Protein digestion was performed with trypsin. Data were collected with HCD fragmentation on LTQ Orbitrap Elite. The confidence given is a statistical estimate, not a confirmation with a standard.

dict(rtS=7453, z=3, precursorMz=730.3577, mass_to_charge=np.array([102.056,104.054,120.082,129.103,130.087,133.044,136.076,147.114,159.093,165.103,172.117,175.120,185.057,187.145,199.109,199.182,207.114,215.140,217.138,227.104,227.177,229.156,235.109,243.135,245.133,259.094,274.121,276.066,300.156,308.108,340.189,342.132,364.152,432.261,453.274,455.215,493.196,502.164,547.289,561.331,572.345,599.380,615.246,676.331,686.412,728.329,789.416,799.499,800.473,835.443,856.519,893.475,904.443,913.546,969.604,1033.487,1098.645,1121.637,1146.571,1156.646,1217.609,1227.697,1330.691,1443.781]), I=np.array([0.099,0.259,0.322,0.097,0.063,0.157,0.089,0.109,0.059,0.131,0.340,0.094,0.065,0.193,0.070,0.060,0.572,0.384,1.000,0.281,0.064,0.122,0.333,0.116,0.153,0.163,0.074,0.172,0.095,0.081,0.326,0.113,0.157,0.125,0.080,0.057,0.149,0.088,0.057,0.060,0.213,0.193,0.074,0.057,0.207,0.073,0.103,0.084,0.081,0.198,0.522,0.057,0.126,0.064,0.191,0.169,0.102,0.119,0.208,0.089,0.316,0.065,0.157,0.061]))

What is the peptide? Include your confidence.
MIC[+57.0215]DPELLALEDLEDKER
Probability correct: 0.99

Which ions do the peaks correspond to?
175.120 [y1], 432.261 [y3], 547.289 [y4], 676.331 [y5], 789.416 [y6], 904.443 [y7], 1033.487 [y8], 1146.571 [y9], 1217.609 [y10], 1330.691 [y11], 1443.781 [y12], 835.443 [y14++], 245.133 [b2], 217.138 [a2], 340.189 [int. PEL], 342.132 [int. DPE], 453.274 [int. PELL], 455.215 [int. DPEL], 502.164 [int. C[+57.0215]DPE], 102.056 [imm E], 104.054 [imm M], 133.044 [imm C(cam)]

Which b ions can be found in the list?
b2.

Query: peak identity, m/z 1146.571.
At m/z 1146.571 the ion is y9, which denotes the last 9 residues (LEDLEDKER), charge 1+.

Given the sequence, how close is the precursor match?
A theoretical m/z of 730.3537 puts the error at +5.5 ppm.

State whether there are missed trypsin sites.
The enzyme failed to cut after K16, giving a count of 1.